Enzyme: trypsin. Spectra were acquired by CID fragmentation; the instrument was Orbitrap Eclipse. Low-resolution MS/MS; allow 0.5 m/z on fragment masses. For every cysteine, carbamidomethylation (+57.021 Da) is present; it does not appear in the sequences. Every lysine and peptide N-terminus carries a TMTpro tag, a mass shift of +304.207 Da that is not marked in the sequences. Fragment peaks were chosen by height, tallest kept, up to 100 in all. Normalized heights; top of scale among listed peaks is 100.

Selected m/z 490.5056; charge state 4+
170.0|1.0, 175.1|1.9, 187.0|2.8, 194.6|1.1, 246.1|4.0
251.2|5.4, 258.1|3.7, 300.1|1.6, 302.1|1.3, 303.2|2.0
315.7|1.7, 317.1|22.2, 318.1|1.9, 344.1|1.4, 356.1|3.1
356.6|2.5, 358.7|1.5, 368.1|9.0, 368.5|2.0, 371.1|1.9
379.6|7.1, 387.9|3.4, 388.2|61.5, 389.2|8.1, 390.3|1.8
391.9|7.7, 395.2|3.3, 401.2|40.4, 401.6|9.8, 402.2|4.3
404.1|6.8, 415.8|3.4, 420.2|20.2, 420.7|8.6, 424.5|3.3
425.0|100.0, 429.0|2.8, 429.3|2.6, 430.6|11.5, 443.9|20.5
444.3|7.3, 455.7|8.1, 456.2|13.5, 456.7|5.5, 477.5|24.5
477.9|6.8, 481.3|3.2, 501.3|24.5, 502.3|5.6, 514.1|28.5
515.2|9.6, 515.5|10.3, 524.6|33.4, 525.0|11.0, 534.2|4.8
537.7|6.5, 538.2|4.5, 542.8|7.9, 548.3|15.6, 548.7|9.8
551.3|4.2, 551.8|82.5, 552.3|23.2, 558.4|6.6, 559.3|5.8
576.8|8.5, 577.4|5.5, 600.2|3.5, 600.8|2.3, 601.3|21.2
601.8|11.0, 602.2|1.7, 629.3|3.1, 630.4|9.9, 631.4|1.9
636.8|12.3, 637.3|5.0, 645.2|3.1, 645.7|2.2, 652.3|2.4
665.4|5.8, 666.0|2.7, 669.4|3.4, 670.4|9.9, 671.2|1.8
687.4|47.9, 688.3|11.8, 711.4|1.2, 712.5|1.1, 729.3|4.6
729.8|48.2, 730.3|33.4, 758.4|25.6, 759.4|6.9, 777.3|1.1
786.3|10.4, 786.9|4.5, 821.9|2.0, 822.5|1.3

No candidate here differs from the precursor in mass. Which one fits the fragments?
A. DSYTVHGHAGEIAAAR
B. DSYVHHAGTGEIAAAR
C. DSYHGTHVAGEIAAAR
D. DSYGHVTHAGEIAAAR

C; DSYHGTHVAGEIAAAR. Matching b and y ions: 30 for A, 26 for B, 34 for C and 29 for D.

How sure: 99%
Marked peaks: y2 246.1, y3 317.1, y4 388.2, y5 501.3, y6 630.4, y7 687.4, y8 758.4, y9++ 429.3, y11++ 548.3, y12++ 576.8, y13+++ 430.6, y15+++ 514.1, b1 420.2, b3 670.4, b7++ 551.8, b8++ 601.3, b8+++ 401.2, b9+++ 425.0, b10++ 665.4, b11++ 729.8, b12++ 786.3, b12+++ 524.6, y7-H2O 669.4, b3-H2O 652.3, y4 isotope 389.2, y5 isotope 502.3, y6 isotope 631.4, b3 isotope 671.2, y7 isotope 688.3, y8 isotope 759.4